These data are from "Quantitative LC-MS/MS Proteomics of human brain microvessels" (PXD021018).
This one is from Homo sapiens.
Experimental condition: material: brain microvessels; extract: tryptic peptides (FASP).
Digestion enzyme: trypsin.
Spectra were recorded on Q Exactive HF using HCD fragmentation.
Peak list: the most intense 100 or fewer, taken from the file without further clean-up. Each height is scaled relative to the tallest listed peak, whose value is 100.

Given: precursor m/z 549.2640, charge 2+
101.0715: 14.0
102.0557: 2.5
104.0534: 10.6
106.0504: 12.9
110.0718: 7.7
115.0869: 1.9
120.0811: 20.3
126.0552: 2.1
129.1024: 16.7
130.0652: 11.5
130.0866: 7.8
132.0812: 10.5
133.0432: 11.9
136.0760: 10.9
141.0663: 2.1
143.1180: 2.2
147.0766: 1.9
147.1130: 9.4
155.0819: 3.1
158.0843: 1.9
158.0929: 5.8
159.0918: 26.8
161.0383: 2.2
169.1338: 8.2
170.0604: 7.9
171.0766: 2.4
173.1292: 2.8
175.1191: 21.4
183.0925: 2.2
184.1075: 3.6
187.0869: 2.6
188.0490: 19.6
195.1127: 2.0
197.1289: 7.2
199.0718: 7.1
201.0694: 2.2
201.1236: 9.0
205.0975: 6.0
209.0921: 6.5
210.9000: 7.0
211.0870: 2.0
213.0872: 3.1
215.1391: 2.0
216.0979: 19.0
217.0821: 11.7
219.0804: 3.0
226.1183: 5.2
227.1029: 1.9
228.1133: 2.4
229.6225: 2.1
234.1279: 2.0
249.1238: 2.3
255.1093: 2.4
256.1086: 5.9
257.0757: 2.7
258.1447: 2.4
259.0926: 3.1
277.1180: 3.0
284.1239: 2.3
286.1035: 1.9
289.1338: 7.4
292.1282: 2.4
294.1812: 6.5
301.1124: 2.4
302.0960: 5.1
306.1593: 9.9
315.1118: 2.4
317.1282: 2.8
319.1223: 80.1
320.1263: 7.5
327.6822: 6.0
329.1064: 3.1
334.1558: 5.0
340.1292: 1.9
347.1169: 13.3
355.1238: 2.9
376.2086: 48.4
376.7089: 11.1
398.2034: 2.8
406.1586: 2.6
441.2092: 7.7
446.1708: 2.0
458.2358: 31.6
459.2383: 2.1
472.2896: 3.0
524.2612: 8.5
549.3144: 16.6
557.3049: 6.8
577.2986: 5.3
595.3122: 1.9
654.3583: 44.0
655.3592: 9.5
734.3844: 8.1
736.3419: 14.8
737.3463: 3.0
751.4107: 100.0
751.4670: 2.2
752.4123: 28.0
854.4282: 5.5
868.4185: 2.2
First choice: C(cam)WPPVPGER, 0.99
Elemental formula: C49H72N14O13S
Precursor error: +1.0 ppm
Share of listed intensity explained: 56%
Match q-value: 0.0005
Taxon: Homo sapiens
Neutral mass: 1096.513 Da
What each peak is: 102.06 (immonium E), 133.04 (a1), 155.08 (PG internal), 158.09 (y1-NH3), 159.09 (immonium W), 169.13 (PV-CO internal), 175.12 (y1), 195.11 (PP internal), 197.13 (PV internal), 229.62 (y4++), 284.12 (PGE internal), 294.18 (PPV internal), 319.12 (a2), 320.13 (a2 iso1), 327.68 (y6++), 329.11 (b2-H2O), 347.12 (b2), 376.21 (y7++), 376.71 (y7++ iso1), 441.21 (y4-NH3), 458.24 (y4), 459.24 (y4 iso1), 557.30 (y5), 577.30 (PPVPGE internal), 654.36 (y6), 655.36 (y6 iso1), 734.38 (y7-NH3), 751.41 (y7), 752.41 (y7 iso1)